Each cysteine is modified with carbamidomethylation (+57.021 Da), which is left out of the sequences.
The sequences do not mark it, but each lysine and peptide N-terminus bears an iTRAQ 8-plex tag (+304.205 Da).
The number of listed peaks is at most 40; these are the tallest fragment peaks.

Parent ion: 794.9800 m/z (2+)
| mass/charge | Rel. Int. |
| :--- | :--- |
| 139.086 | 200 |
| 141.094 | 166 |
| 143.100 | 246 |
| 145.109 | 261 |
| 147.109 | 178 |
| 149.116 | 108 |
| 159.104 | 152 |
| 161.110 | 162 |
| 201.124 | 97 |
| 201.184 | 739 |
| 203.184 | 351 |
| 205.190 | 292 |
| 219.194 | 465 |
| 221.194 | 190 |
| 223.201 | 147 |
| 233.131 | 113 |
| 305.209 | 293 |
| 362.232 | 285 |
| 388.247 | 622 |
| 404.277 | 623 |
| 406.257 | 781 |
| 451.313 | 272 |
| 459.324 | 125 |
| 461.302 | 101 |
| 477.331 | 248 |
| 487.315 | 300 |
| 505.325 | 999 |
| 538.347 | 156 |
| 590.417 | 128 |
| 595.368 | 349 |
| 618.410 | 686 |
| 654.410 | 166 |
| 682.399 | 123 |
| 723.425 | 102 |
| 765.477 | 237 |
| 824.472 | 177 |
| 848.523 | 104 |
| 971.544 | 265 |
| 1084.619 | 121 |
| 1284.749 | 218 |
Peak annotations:
451.313,y1+ +K
538.347,y2+ +S
595.368,y3+ +G
723.425,y4+ +Q
824.472,y5+ +T
971.544,y6+ +F
1084.619,y7+ +I
406.257,b1+ +T
505.325,b2+ +V
618.410,b3+ +I
765.477,b4+ +F
487.315,b2-H2O+
477.331,a2+
590.417,a3+
305.209,intact tag
Assignment: TVIFTQGSK - 99%
Chemical formula: C58[13C]14H121N17[15N]2O20 | Cleavages seen: 8 of 8 | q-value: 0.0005 | Protein match: Adenosine kinase (PHATRDRAFT_51242, B7GCE4) | Organism: Phaeodactylum tricornutum | Precursor neutral mass: 1587.945 Da

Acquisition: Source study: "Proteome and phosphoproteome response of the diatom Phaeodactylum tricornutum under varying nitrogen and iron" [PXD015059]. The sample was prepared from Phaeodactylum tricornutum. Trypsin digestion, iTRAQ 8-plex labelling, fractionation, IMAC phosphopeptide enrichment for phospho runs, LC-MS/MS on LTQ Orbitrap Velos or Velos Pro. Conditions of this sample: material: cells. Digestion protease: trypsin. Run on LTQ Orbitrap Velos.